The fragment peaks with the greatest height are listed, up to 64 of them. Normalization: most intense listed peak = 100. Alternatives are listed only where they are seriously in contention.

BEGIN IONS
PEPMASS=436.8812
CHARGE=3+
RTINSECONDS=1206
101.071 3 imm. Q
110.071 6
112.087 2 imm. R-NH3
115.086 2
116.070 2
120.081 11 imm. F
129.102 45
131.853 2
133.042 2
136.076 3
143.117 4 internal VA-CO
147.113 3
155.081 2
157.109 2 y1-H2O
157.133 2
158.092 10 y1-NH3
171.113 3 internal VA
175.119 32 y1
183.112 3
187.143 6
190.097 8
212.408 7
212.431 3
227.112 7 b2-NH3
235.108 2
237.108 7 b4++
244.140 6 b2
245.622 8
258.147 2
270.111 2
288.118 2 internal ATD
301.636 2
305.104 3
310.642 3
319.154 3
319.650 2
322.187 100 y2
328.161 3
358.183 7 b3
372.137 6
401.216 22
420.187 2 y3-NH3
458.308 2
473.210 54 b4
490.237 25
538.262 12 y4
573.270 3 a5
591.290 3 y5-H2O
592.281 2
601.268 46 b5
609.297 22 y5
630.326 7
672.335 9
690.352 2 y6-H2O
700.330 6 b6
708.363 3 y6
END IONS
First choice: SRNDQVATDFR
Confidence in the match: secure
Competing matches: none
Molecular formula: C53H85N19O20
Calculated mass: 1307.6218 Da
Matched intensity: 64%
Cleavages seen: 8 of 10
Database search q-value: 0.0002

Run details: The sample analysed here came from Hyphomicrobium sp. MC8b. The sample: strain: MC8b; material: cells; medium: mineral minimal medium; time: exponential phase; genome: PRJEB40967. Digested with trypsin. For these measurements the instrument was Q Exactive HF.